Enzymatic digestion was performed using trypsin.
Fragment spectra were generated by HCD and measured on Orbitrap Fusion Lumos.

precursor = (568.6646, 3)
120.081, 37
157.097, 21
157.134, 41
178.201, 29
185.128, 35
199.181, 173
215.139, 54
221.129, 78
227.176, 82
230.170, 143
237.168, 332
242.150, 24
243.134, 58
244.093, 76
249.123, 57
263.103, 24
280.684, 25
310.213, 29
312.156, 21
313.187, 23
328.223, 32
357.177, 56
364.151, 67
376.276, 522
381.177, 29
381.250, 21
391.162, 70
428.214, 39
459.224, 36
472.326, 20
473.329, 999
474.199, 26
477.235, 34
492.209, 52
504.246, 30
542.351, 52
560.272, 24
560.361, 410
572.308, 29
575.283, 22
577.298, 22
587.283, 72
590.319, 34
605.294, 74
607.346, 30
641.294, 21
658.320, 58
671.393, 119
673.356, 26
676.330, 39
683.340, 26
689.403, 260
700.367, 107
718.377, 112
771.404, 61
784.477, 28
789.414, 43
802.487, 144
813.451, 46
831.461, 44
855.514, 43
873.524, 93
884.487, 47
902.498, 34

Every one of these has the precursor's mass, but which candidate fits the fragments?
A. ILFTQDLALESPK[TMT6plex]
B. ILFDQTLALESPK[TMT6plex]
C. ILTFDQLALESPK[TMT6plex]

(C)

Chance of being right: 0.99
Assignments: immonium F at 120.08; internal LA-CO at 157.13; internal LA at 185.13; a2 at 199.18; internal LT at 215.14; internal TF-CO at 221.13; b2 at 227.18; cleaved tag at 230.17; y2²⁺ at 237.17; internal QL at 242.15; internal LE at 243.13; internal DQ at 244.09; internal TF at 249.12; internal FD at 263.10; y3²⁺ at 280.68; b3-H2O at 310.21; internal QLA at 313.19; b3 at 328.22; internal DQL at 357.18; internal TFD at 364.15; y1 at 376.28; internal FDQ at 391.16; internal DQLA at 428.21; y2 at 473.33; internal LTFD at 477.24; internal TFDQ at 492.21; internal FDQL at 504.25; y3-H2O at 542.35; y3 at 560.36; b5-H2O at 572.31; b5 at 590.32; y4-H2O at 671.39; y4 at 689.40; b6-H2O at 700.37; b6 at 718.38; y5-H2O at 784.48; y5 at 802.49; b7-H2O at 813.45; b7 at 831.46; y6-H2O at 855.51; y6 at 873.52; b8-H2O at 884.49; b8 at 902.50